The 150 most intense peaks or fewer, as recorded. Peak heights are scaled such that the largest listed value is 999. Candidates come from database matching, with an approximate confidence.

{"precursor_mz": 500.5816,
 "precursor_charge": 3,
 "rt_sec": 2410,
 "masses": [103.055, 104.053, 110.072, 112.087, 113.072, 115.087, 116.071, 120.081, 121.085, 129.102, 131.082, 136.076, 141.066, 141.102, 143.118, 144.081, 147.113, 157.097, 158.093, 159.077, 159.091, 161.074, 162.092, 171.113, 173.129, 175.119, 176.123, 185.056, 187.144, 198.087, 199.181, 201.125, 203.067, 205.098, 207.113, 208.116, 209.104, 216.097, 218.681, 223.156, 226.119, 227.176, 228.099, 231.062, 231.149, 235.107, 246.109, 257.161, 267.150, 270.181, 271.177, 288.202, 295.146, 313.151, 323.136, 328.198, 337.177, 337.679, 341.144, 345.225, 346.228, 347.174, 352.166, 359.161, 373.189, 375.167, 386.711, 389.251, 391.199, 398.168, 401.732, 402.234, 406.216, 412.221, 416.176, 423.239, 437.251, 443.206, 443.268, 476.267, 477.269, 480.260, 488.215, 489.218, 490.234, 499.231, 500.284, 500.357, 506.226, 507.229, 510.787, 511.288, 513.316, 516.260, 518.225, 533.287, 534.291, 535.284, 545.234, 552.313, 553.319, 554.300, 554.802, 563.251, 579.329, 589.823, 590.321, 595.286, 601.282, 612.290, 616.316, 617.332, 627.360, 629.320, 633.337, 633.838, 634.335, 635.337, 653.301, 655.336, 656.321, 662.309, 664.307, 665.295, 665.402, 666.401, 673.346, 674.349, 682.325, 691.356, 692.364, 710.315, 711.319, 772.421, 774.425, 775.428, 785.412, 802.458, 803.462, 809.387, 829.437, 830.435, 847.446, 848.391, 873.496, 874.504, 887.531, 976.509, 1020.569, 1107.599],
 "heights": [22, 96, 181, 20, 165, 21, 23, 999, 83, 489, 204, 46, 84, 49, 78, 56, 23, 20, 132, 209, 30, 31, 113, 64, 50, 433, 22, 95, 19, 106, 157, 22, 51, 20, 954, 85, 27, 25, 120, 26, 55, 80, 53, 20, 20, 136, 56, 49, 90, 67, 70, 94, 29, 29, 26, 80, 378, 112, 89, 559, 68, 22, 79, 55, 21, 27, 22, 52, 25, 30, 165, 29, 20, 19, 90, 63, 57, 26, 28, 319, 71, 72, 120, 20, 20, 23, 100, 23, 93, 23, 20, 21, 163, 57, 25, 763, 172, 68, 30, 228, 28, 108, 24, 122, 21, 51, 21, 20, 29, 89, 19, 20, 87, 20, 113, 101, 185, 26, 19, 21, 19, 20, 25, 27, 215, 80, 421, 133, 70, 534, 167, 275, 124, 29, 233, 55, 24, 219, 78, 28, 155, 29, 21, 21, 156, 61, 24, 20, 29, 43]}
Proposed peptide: DDKFFGVGTGMGLR
Probability: 98%
Modified residues: none
Precursor error: -0.6 ppm
Share of listed intensity explained: 58%
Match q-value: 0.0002
Precursor neutral mass: 1498.723 Da
Order taken from the database: none
Fragment annotation: [(104.053, "imm. M"), (112.087, "imm. R-NH3"), (120.081, "imm. F"), (121.085, "imm. F isotope"), (129.102, "int. GV-CO"), (131.082, "int. GT-CO"), (141.066, "int. GT-H2O"), (143.118, "int. GL-CO"), (157.097, "int. GV"), (158.093, "y1-NH3+"), (159.077, "int. GT"), (171.113, "int. GL"), (175.119, "y1+"), (176.123, "y1+ isotope"), (198.087, "int. GTG-H2O"), (203.067, "a2+"), (205.098, "int. FG"), (216.097, "int. GTG"), (231.062, "b2+"), (267.150, "y5++"), (271.177, "y2-NH3+"), (288.202, "y2+"), (295.146, "int. FF"), (328.198, "y3-NH3+"), (337.177, "y7-H2O++"), (337.679, "y7-H2O++ isotope"), (341.144, "b3-H2O+"), (345.225, "y3+"), (346.228, "y3+ isotope"), (352.166, "int. FFG"), (359.161, "b3+"), (386.711, "y8-H2O++"), (391.199, "int. DKF"), (423.239, "int. KFF"), (476.267, "y4+"), (477.269, "y4+ isotope"), (480.260, "int. KFFG"), (488.215, "b4-H2O+"), (489.218, "b4-H2O+ isotope"), (506.226, "b4+"), (507.229, "b4+ isotope"), (516.260, "y5-NH3+"), (533.287, "y5+"), (534.291, "y5+ isotope"), (634.335, "y6+"), (635.337, "y6+ isotope"), (653.301, "b5+"), (673.346, "y7-H2O+"), (674.349, "y7-H2O+ isotope"), (682.325, "a6+"), (691.356, "y7+"), (692.364, "y7+ isotope"), (710.315, "b6+"), (711.319, "b6+ isotope"), (772.421, "y8-H2O+"), (809.387, "b7+"), (829.437, "y9-H2O+"), (830.435, "y9-H2O+ isotope"), (847.446, "y9+"), (848.391, "b8-H2O+"), (976.509, "y10-H2O+")]

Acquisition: Protein digestion was performed with trypsin. The experiment used Q Exactive as its mass spectrometer.